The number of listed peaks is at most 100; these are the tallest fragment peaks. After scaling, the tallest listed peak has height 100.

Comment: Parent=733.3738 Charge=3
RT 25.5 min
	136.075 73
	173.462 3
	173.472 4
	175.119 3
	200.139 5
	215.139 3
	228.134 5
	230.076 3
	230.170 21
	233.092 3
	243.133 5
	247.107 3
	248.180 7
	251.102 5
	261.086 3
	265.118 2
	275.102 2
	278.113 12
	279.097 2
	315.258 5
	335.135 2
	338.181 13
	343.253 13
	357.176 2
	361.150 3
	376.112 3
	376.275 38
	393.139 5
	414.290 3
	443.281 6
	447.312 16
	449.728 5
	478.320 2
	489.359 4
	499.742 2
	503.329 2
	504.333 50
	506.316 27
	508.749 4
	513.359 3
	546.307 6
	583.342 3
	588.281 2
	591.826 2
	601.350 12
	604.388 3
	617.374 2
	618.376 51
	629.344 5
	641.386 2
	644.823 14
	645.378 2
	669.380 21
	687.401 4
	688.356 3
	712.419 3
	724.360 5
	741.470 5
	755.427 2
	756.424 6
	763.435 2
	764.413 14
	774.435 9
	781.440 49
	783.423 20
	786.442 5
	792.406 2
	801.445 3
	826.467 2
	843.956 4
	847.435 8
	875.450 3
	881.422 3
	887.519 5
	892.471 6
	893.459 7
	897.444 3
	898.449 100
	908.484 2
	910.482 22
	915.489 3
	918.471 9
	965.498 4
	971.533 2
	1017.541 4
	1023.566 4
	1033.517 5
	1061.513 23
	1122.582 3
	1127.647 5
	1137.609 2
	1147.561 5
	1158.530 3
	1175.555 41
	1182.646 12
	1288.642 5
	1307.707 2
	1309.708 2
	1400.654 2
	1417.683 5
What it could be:
  (+229.16)-LYYNDYNLEYNGAK(+229.16) (confidence 99%)
Mods: a TMT 6/10/11-plex tag on the N-terminus and a TMT 6/10/11-plex tag on K14; Chemical formula: C96[13C]8H150N20[15N]2O30; Theoretical neutral mass: 2197.1097 Da; Error: -4.6 ppm; Matched intensity: 75%; Source protein: Beta-xylanase (CTHT_0050050, G0SBF1); Residues: 188-201; Protein's organism: Chaetomium thermophilum; Residues the ladder does not order: none
Marked peaks:
376.275	y1+
447.312	y2+
504.333	y3+
618.376	y4+
781.440	y5+
910.482	y6+
1023.566	y7+
1137.609	y8+
343.253	b1+
506.316	b2+
669.380	b3+
783.423	b4+
898.449	b5+
1061.513	b6+
1175.555	b7+
1288.642	b8+
1417.683	b9+
601.350	y4-NH3+
764.413	y5-NH3+
892.471	y6-H2O+
893.459	y6-NH3+
881.422	b5-NH3+
1158.530	b7-NH3+
1400.654	b9-NH3+
315.258	a1+
478.320	a2+
641.386	a3+
755.427	a4+
1033.517	a6+
1147.561	a7+
200.139	int(NL-CO)
215.139	int(LE-CO)
228.134	int(NL)
230.076	int(ND)
243.133	int(LE)
251.102	int(DY-CO)
278.113	int(YN)
279.097	int(DY)
335.135	int(YNG)
357.176	int(NLE)
393.139	int(YND)
136.075	Imm-Y
230.170	whole tag
Another precursor seems to contribute: (+229.16)-IAVIDTGIDYR, charge 2, m/z 732.92; its peaks: y1+ 175.119, y2+ 338.181, b2+ 414.290, b3+ 513.359, y6+ 724.360, b5+ 741.470, y10+ 1122.582, b9+ 1127.647

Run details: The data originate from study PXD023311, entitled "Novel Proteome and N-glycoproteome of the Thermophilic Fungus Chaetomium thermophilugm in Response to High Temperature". Sample: Thermochaetoides thermophila. Conditions of this sample: strain: CGMCC 3.17990; material: mycelium; medium: CCM medium; time: 3 days growth; temperature: 30, 50 and 55 °C mixed in one TMT set; fraction: 3. Digested with trypsin. The mass spectrometer used was Q Exactive Plus, with HCD as the fragmentation method.